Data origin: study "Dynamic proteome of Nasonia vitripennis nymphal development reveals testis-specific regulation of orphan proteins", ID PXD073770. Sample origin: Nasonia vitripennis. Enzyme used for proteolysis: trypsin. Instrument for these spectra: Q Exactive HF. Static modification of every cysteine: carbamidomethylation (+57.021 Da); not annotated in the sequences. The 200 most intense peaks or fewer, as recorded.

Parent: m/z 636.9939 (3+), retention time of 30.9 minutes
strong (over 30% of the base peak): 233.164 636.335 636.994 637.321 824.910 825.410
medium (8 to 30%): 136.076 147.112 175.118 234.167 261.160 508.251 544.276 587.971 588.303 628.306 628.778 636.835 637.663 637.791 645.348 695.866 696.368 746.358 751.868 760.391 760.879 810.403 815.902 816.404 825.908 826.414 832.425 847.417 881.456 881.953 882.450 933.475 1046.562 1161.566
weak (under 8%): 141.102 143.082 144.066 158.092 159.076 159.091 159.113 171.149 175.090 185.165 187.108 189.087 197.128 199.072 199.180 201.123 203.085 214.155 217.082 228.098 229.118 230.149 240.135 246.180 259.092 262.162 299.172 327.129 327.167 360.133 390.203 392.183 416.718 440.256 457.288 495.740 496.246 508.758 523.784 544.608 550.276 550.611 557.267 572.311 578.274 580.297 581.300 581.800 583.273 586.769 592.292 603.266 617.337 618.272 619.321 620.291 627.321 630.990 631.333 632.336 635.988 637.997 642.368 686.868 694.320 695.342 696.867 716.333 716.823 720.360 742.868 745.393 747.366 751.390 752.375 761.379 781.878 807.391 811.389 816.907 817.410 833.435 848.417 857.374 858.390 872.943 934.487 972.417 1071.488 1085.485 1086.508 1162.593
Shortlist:
* FLEETKDLTSQQRGEK	99%
Modified residues: none
Formula: C81H133N23O30
Calculated mass: 1907.9589 Da
Precursor mass error: +0.5 ppm
Explained intensity: 55%
Bonds covered: 12 of 15
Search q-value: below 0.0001
Organism: Nasonia vitripennis
Precursor neutral mass: 1907.960 Da
Residues the ladder does not order: Q12-E15
Annotated peaks: 147.112 -> y1; 189.087 -> TS internal; 201.123 -> DL-CO internal; 229.118 -> DL internal; 230.149 -> TK internal; 233.164 -> a2; 234.167 -> a2 13C; 259.092 -> EE internal; 261.160 -> b2; 262.162 -> b2 13C; 390.203 -> b3; 416.718 -> y7++; 523.784 -> y9++; 550.276 -> y14+++; 550.611 -> y14+++ 13C; 581.300 -> y10++; 581.800 -> y10++ 13C; 587.971 -> y15+++; 588.303 -> y15+++ 13C; 617.337 -> y5; 620.291 -> b5; 630.990 -> precursor-H2O+++; 636.994 -> precursor+++; 645.348 -> y11++; 686.868 -> y12-H2O++; 695.866 -> y12++; 696.368 -> y12++ 13C; 696.867 -> y12++ 13C2; 745.393 -> y6; 751.390 -> y13-H2O++; 751.868 -> y13-NH3++; 752.375 -> y13-NH3++ 13C; 760.391 -> y13++; 815.902 -> y14-H2O++; 816.404 -> y14-NH3++; 816.907 -> y14-NH3++ 13C; 817.410 -> y14-NH3++ 13C2; 824.910 -> y14++; 825.410 -> y14++ 13C; 825.908 -> y14++ 13C2; 826.414 -> y14++ 13C3; 832.425 -> y7; 833.435 -> y7 13C; 872.943 -> b15-H2O++; 881.456 -> y15++; 881.953 -> y15++ 13C; 882.450 -> y15++ 13C2; 933.475 -> y8; 934.487 -> y8 13C; 1046.562 -> y9